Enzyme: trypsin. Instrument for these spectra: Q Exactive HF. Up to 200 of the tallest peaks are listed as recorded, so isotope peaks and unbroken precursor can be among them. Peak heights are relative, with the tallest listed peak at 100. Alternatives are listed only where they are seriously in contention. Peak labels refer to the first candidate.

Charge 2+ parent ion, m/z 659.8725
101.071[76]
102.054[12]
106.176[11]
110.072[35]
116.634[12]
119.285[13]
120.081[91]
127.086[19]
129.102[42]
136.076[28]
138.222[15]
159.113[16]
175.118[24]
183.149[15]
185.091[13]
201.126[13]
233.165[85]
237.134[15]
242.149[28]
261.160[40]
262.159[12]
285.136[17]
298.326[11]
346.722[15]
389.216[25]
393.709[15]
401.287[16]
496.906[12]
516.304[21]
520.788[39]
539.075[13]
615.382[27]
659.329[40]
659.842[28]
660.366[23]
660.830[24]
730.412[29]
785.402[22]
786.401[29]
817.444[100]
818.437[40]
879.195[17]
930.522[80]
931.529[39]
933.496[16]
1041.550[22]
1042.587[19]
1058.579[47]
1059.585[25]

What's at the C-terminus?
Arginine, R.

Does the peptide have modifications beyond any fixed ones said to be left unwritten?
Nope.

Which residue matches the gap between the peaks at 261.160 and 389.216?
Taking the difference yields 128.056, in agreement with glutamine (Q), residue mass 128.059.

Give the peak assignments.
175.118 = y1 +R; 401.287 = y3 +IL; 516.304 = y4 +D; 615.382 = y5 +V; 730.412 = y6 +D; 817.444 = y7 +S; 930.522 = y8 +L; 1058.579 = y9 +Q; 261.160 = b2 +FL; 389.216 = b3 +Q; 1041.550 = y9-NH3; 520.788 = y9-H2O^2+; 786.401 = b7-NH3; 233.165 = a2; 242.149 = internal LQ; 101.071 = imm Q; 120.081 = imm F; 931.529 = y8 isotope; 1059.585 = y9 isotope

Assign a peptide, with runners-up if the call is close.
1) FLQLSDVDILR | high, 99%

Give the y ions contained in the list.
y1, y3, y4, y5, y6, y7, y8 and y9.

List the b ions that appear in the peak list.
b2 and b3.

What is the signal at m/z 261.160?
Identity of m/z 261.160: b2 - the first 2 residues (FL), charge 1+.